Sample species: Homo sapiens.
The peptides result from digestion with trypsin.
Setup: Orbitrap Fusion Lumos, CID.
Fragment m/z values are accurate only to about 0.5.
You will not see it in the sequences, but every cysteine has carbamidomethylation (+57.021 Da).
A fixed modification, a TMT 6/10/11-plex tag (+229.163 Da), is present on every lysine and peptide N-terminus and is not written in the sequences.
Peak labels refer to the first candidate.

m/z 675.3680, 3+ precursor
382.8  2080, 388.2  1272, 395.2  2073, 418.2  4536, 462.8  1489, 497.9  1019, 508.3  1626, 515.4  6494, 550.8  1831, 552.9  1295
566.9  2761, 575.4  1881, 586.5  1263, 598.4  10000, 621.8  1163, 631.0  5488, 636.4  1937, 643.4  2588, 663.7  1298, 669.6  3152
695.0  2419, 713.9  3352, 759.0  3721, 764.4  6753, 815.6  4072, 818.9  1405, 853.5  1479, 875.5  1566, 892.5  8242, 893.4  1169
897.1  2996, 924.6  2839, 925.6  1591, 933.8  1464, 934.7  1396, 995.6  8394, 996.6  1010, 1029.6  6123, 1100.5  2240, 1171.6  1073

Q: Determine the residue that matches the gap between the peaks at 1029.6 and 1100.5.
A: A residue mass of 71.0, that of alanine (A), matches the observed gap of 70.9.

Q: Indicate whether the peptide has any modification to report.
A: No, there is none to report.

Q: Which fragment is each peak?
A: 395.2 y3 +YGR, 508.3 y4 +L, 636.4 y5 +Q, 764.4 y6 +Q, 382.8 y6 2+, 892.5 y7 +Q, 1029.6 y8 +H, 515.4 y8 2+, 1100.5 y9 +A, 550.8 y9 2+, 1171.6 y10 +A, 586.5 y10 2+, 621.8 y11 2+ +A, 713.9 y13 2+ +PS, 818.9 y15 2+ +PL, 388.2 b2 +SA, 598.4 b4 +PL, 853.5 b7 +PSA, 924.6 b8 +A, 462.8 b8 2+, 995.6 b9 +A, 566.9 b10 2+ +H, 631.0 b11 2+ +Q, 695.0 b12 2+ +Q, 759.0 b13 2+ +Q, 815.6 b14 2+ +L, 897.1 b15 2+ +Y, 875.5 y7-NH3, 669.6 p-H2O 3+, 893.4 y7 isotope, 996.6 b9 isotope

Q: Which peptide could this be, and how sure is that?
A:
* SAPLPSAAAHQQQLYGR - 99%

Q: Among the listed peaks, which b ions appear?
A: b2, b4, b7, b8, b9, b10, b11, b12, b13, b14 and b15.

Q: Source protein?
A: Histone acetyltransferase KAT6A (KAT6A, Q92794), residues 1861 to 1877.